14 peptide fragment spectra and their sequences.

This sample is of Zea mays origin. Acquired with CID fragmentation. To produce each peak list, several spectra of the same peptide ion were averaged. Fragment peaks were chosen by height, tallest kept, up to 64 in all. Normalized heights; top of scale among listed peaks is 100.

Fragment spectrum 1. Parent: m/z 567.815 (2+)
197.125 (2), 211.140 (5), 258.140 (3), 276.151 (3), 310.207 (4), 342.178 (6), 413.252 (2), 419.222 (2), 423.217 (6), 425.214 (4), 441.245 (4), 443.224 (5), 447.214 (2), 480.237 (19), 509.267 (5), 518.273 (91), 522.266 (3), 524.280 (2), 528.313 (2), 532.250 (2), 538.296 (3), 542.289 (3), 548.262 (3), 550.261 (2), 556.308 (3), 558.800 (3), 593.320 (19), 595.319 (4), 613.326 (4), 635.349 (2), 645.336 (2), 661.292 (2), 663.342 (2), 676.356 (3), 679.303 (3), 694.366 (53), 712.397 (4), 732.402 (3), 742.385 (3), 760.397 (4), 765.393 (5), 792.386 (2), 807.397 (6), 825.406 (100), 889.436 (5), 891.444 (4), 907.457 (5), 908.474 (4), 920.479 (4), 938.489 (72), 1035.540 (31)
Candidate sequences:
* VPLMTLGFEK	almost certain
Peaks accounted for: b2 197.125, int(PL) 211.140, y2-H2O 258.140, y2 276.151, b3 310.207, int(PLM) 342.178, a4 413.252, int(TLGF) 419.222, y3 423.217, b4 441.245, int(PLMT) 443.224, int(LGFE) 447.214, y4 480.237, y9-H2O^2 509.267, y9^2 518.273, b5-H2O 524.280, b5 542.289, int(PLMTL) 556.308, precursor-H2O^2 558.800, y5 593.320, int(PLMTLG) 613.326, y6-H2O 676.356, y6 694.366, b7 712.397, y7-H2O 807.397, y7 825.406, y8-H2O 920.479, y8 938.489, y9 1035.540

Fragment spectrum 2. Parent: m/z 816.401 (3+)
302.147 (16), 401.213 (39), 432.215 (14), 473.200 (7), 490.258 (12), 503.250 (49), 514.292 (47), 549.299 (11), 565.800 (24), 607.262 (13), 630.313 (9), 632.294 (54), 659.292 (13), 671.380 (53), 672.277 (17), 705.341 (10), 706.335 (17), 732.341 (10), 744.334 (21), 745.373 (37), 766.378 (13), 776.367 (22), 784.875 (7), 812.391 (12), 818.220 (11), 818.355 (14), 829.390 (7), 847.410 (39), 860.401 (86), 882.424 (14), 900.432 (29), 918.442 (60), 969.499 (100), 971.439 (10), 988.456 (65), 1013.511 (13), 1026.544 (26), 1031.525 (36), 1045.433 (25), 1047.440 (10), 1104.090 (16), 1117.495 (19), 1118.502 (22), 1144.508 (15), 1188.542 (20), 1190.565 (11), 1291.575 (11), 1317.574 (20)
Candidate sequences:
* VSSSGSSIAAAIVEAEQDLEAQER	almost certain
Peaks accounted for: y3 432.215, y4 503.250, y5 632.294, y11^2 659.292, b8 705.341, y6 745.373, b9 776.367, b10-H2O 829.390, b10 847.410, y7 860.401, b11-H2O 900.432, b11 918.442, y8-NH3 971.439, y8 988.456, b12-H2O 1013.511, b12 1031.525, y9 1117.495, y9+i 1118.502, y10 1188.542, y11 1317.574

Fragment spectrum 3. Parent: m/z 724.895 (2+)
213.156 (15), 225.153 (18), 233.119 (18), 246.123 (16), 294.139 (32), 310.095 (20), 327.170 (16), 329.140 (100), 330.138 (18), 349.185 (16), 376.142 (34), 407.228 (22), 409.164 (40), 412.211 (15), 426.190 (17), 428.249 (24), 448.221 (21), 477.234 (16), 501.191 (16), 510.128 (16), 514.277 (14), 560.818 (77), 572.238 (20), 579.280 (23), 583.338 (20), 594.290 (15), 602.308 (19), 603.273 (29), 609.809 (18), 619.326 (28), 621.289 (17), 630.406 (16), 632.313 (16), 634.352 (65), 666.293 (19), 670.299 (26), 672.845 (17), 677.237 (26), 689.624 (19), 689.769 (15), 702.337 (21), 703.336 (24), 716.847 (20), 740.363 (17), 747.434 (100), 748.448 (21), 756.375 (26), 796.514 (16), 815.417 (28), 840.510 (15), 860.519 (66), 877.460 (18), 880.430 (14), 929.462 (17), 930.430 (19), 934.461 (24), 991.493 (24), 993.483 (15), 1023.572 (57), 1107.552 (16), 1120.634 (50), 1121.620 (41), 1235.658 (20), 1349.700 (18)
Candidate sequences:
* VNDPYLLNLLM(+15.99)K	almost certain
Peaks accounted for: y2 294.139, b3 329.140, b3+i 330.138, int(DPY) 376.142, y3 407.228, b4-NH3 409.164, b4 426.190, y9^2 560.818, y10-NH3^2 609.809, y5 634.352, b6 702.337, y6 747.434, y6+i 748.448, y7-CH4SO 796.514, b7 815.417, y7 860.519, b8 929.462, y8 1023.572, y9 1120.634, y9+i 1121.620, y10 1235.658, y11 1349.700

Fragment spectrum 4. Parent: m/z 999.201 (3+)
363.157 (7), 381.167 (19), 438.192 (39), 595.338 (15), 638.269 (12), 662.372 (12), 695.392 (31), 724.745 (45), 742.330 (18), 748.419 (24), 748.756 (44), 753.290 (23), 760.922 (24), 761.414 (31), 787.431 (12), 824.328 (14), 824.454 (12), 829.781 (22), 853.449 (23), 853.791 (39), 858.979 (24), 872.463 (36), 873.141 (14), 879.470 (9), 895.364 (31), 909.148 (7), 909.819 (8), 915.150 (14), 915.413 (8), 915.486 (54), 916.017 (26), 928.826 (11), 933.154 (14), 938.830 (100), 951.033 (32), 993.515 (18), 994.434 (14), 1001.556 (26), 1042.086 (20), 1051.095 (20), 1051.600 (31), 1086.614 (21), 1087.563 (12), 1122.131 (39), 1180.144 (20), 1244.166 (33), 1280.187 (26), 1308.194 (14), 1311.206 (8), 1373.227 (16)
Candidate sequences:
* VDPAVLHPIIASGHIPVIATVAADEAGQAY	highly likely
Peaks accounted for: y3-H2O 363.157, y3 381.167, y4 438.192, b6 595.338, y6 638.269, y7 753.290, b15^2 760.922, b15^2+i 761.414, y8 824.328, b17^2 858.979, y9 895.364, b19^2 951.033, precursor-NH3^3 993.515, y10 994.434, b20^2 1001.556, b21-H2O^2 1042.086, b21^2 1051.095, b21^2+i 1051.600, b22^2 1086.614, b23^2 1122.131, b25^2 1244.166, b27^2 1308.194

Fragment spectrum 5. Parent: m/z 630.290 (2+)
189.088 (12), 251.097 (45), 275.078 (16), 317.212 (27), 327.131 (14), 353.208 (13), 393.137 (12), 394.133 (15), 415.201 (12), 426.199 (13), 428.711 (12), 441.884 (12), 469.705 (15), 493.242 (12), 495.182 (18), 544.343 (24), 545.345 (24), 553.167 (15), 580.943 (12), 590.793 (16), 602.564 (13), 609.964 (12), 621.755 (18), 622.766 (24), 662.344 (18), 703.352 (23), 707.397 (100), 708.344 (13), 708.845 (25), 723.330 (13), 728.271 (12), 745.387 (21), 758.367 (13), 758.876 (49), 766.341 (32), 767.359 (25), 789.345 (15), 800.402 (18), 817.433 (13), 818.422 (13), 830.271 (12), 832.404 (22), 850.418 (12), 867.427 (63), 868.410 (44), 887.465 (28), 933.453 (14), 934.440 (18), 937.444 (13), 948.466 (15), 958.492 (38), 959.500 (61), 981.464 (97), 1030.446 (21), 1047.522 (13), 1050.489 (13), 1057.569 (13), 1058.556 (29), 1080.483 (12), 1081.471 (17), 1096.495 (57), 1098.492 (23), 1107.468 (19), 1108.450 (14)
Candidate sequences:
* YDNC(+57.02)YNLGIK	almost certain
Peaks accounted for: a2 251.097, y3 317.212, b3 393.137, y5 544.343, b4 553.167, precursor-NH3^2 621.755, y6 707.397, b6 830.271, y7-NH3 850.418, y7 867.427, y8 981.464, y9 1096.495

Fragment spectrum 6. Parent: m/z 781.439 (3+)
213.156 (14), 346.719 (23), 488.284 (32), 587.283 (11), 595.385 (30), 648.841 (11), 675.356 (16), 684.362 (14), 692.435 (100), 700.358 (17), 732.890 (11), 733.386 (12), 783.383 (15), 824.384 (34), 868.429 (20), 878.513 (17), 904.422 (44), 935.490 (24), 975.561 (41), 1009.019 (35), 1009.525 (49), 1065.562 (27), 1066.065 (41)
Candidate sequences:
* VLLFSSSGHPIASAPWPPLLPR	highly likely
Peaks accounted for: b2 213.156, y6^2 346.719, y8^2 488.284, y5 595.385, b13^2 648.841, b14-H2O^2 675.356, b14^2 684.362, y6 692.435, b15^2 732.890, b15^2+i 733.386, y7 878.513, y18^2 935.490, y8 975.561, y19^2 1009.019, y19^2+i 1009.525, y20^2 1065.562, y20^2+i 1066.065

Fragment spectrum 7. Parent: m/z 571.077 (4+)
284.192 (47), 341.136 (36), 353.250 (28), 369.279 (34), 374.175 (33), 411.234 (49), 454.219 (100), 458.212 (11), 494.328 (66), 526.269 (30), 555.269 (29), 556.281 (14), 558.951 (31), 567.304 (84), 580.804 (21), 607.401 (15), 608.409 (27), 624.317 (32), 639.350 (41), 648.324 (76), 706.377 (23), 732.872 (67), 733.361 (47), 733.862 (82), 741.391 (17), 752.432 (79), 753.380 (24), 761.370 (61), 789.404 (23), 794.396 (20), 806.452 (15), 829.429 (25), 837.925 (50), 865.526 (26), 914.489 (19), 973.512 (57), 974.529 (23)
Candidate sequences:
* VALLPIPLGTADFLVHHIHAF	highly likely
Protein's organism: Zea mays
Peaks accounted for: b3 284.192, y3 374.175, b5 494.328, int(PLGTAD) 555.269, int(PLGTAD)+i 556.281, y15^3 558.951, b6 607.401, y5 624.317, y13^2 732.872, y13^2+i 733.361, y13^2+2i 733.862, y6 761.370, y14^2 789.404, y15^2 837.925, y8 973.512, y8+i 974.529

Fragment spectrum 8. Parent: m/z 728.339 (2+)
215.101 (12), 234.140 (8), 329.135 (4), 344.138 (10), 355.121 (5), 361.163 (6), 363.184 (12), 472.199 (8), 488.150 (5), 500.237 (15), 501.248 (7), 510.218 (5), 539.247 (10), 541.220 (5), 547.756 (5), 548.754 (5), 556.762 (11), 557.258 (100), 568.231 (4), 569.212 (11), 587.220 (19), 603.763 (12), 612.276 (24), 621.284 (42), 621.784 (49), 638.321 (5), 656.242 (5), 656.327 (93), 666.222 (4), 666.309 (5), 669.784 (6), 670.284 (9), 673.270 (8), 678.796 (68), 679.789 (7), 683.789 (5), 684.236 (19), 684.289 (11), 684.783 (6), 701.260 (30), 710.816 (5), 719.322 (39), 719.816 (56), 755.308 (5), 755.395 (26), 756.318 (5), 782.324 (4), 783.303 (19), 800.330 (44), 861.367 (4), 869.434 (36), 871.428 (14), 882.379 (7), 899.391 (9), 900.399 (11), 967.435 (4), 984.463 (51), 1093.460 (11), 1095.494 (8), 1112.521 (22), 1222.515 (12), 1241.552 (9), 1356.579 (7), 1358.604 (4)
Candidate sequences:
* VDEQDNVVGHESK	almost certain
Peaks accounted for: b2 215.101, y2 234.140, int(DNV) 329.135, b3 344.138, y3 363.184, b4 472.199, int(DEQD) 488.150, y4 500.237, y4+i 501.248, y5-H2O 539.247, y10-H2O^2 547.756, y10^2 556.762, y5 557.258, b5-H2O 569.212, b5 587.220, y11-H2O^2 612.276, y11^2 621.284, y11^2+i 621.784, y6-H2O 638.321, y6 656.327, y12-H2O^2 669.784, y12-NH3^2 670.284, a6 673.270, y12^2 678.796, b6-NH3 684.236, b6 701.260, precursor-H2O^2 719.322, precursor-NH3^2 719.816, y7 755.395, b7-H2O 782.324, b7-NH3 783.303, b7 800.330, y8 869.434, b8-NH3 882.379, b8 899.391, y9-NH3 967.435, y9 984.463, b10 1093.460, y10-NH3 1095.494, y10 1112.521, b11 1222.515, y11 1241.552, y12 1356.579

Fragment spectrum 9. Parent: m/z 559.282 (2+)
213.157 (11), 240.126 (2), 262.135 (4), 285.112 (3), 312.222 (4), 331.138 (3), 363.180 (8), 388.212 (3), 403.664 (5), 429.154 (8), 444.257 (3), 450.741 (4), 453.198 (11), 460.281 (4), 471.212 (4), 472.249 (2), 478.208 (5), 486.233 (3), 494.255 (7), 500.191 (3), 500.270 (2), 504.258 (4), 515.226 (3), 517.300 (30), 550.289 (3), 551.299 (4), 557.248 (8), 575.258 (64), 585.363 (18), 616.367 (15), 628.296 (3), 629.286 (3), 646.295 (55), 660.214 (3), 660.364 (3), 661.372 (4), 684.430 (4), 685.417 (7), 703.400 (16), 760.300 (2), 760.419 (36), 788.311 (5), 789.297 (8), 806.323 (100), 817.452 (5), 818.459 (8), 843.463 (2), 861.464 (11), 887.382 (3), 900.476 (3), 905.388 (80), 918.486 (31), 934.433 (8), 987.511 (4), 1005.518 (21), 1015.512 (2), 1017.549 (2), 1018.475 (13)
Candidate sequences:
* VLVC(+57.02)APDTDK	almost certain
Peaks accounted for: b2 213.157, y2 262.135, b3 312.222, int(VC(+57.02)A) 331.138, y3 363.180, y7^2 403.664, int(PDTD) 429.154, a4 444.257, y8^2 453.198, b4 472.249, y4 478.208, y5-H2O 557.248, y5 575.258, y6 646.295, y7-H2O 788.311, y7-NH3 789.297, y7 806.323, y8-H2O 887.382, y8 905.388, y9 1018.475

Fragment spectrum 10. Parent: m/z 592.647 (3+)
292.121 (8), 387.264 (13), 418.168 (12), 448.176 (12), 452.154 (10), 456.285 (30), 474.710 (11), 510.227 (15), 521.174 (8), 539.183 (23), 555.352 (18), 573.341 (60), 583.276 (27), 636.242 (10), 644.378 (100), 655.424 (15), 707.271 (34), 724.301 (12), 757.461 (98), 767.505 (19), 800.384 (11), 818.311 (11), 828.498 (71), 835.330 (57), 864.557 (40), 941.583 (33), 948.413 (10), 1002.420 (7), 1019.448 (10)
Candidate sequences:
* YQC(+57.02)SPAQLALAWVLR	almost certain
Peaks accounted for: b2 292.121, y3 387.264, b3 452.154, b4-H2O 521.174, b4 539.183, y4 573.341, b5 636.242, y5 644.378, b6 707.271, y6 757.461, b7-NH3 818.311, y7 828.498, b7 835.330, y8 941.583, b8 948.413, b9-NH3 1002.420, b9 1019.448

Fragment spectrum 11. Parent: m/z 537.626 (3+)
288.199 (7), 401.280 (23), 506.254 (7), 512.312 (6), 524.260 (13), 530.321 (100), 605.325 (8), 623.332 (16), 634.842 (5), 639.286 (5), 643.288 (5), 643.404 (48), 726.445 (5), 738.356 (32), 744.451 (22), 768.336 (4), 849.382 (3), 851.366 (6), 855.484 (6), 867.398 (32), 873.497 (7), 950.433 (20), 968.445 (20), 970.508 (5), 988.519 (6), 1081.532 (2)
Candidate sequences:
* VPEPTVDETIEILR	almost certain
Peaks accounted for: y2 288.199, y3 401.280, b5-H2O 506.254, y4-H2O 512.312, b5 524.260, y4 530.321, b6-H2O 605.325, b6 623.332, int(PEPTVD) 639.286, int(PTVDET) 643.288, y5 643.404, y6-H2O 726.445, b7 738.356, y6 744.451, b8-H2O 849.382, y7-H2O 855.484, b8 867.398, y7 873.497, b9-H2O 950.433, b9 968.445, y8-H2O 970.508, y8 988.519, b10 1081.532

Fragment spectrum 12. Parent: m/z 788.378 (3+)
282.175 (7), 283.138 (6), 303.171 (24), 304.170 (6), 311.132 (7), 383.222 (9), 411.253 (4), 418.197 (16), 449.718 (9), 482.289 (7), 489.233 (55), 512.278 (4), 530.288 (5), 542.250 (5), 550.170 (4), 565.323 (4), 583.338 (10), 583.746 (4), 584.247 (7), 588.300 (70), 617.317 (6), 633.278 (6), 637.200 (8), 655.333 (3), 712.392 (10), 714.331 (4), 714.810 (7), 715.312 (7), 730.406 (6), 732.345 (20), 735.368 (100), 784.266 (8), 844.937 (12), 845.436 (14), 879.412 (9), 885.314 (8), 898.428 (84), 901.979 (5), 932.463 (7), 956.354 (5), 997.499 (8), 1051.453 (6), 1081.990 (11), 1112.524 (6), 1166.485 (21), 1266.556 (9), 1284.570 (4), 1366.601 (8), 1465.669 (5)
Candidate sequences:
* TVPLATFSDFGDDVYFVADQR	almost certain
Protein's organism: Zea mays
Peaks accounted for: int(PLA) 282.175, int(YF-CO) 283.138, y2 303.171, y2+i 304.170, int(YF) 311.132, int(PLAT) 383.222, b4 411.253, y3 418.197, y7^2 449.718, b5 482.289, y4 489.233, int(PLATF) 530.288, b6-H2O 565.323, b6 583.338, y5 588.300, int(PLATFS) 617.317, b7-H2O 712.392, b7 730.406, y6 735.368, y7 898.428, b9 932.463, y8 997.499, y19^2 1081.990, y9 1112.524, y11-H2O 1266.556, y11 1284.570, b13 1366.601, b14 1465.669

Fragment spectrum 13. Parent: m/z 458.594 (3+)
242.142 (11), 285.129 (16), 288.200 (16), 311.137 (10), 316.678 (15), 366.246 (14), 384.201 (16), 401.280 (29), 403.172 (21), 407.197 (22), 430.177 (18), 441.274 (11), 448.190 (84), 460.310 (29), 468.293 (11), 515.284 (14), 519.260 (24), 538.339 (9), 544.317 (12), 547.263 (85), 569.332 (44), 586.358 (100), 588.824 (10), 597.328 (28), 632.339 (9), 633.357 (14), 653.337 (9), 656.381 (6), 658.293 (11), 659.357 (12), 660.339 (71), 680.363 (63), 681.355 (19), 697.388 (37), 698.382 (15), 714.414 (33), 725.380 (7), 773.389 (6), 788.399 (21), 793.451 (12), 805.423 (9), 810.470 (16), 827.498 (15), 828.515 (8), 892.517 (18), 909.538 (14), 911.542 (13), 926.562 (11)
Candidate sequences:
* YFHVLQQGLLR	almost certain
Peaks accounted for: int(LQ) 242.142, int(FH) 285.129, y2 288.200, b2 311.137, int(FHV) 384.201, y3 401.280, b3-H2O 430.177, y4-NH3 441.274, b3 448.190, a4 519.260, b4 547.263, y5-NH3 569.332, y5 586.358, y10-NH3^2 597.328, a5 632.339, b5 660.339, y6-NH3 697.388, y6-NH3+i 698.382, y6 714.414, b6 788.399, y7-NH3 810.470, y7 827.498, y7+i 828.515, y8-NH3 909.538, y8 926.562

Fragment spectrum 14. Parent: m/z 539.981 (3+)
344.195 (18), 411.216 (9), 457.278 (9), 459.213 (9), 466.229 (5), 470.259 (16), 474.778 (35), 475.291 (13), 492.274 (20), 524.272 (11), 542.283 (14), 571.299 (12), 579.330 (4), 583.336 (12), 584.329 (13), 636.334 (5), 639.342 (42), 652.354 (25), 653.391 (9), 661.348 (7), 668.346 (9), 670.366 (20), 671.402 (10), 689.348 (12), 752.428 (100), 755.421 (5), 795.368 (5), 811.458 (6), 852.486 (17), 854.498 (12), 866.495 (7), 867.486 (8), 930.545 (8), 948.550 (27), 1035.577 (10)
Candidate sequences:
* VLQELSPVLFTLMK	highly likely
Peaks accounted for: int(PVLF) 457.278, b4 470.259, y8^2 474.778, int(LFTL) 475.291, y4 492.274, b5 583.336, y5 639.342, b6-H2O 652.354, b6 670.366, int(PVLFTL) 671.402, y6 752.428, b8 866.495, y8-H2O 930.545, y8 948.550, y9 1035.577